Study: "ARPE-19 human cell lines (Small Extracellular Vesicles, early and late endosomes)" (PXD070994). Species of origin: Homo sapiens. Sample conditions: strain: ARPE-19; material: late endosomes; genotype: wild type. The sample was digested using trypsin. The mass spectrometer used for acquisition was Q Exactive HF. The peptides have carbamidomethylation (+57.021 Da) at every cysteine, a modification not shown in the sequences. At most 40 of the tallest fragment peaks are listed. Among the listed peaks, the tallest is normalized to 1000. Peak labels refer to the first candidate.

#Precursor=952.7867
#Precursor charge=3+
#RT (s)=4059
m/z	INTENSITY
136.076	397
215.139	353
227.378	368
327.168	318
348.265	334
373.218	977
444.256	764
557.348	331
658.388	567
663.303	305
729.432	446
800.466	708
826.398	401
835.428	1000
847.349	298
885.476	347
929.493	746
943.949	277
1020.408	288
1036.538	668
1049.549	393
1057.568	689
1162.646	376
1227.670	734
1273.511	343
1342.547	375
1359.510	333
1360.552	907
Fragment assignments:
a2	215.139
PTAG internal	327.168
y3	373.218
y4	444.256
y5	557.348
y6	658.388
y7	729.432
y8	800.466
y9	929.493
y10	1057.568
y12	1227.670
b11	1273.511
b12-H2O	1342.547
b12	1360.552
Peptide candidates: {"ELDDDERDVDASPTAGLQEAATLAPTR": "fairly confident, 90%"}
PTMs: none
Bonds covered: 11 of 26
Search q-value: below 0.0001
Species: Homo sapiens
Observed mass: 2855.338 Da